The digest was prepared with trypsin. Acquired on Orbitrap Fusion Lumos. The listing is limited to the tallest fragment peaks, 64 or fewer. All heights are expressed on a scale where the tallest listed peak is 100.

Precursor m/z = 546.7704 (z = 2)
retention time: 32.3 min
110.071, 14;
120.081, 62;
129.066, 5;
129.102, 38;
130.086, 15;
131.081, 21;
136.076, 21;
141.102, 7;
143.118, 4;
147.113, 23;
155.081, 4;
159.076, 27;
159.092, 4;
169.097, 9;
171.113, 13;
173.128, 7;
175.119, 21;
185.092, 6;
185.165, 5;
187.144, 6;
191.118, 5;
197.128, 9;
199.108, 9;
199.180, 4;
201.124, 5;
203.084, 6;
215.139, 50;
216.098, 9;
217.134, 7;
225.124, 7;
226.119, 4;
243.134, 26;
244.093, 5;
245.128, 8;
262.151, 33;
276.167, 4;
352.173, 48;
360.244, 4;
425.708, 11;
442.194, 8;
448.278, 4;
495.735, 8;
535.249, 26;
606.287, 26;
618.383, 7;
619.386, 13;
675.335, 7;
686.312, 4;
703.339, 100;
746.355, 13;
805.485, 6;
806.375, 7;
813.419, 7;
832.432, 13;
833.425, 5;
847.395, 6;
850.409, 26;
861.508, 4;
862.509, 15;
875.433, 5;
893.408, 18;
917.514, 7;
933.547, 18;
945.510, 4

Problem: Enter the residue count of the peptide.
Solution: 10 amino acid residues.

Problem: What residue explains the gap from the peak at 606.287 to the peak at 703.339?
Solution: For a gap of 97.052, the match is proline (P), with residue mass 97.053.

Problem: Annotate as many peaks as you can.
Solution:
175.119  y1 +R
262.151  y2 +S
535.249  y5 +GTD
606.287  y6 +A
703.339  y7 +P
352.173  y7^2
850.409  y8 +F
425.708  y8^2
243.134  b2 +EI
245.128  y2-17
686.312  y7-17
225.124  b2-18
215.139  a2
129.066  int. AG
131.081  int. GT-28
141.102  int. PA-28
159.076  int. GT
169.097  int. PA
226.119  int. PAG
442.194  int. PAGTD
120.081  immonium F

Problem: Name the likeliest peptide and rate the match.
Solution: EIFPAGTDSR (0.99)

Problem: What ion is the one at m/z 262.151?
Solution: For m/z 262.151, the assignment is y2: the last 2 residues (SR), charge 1+.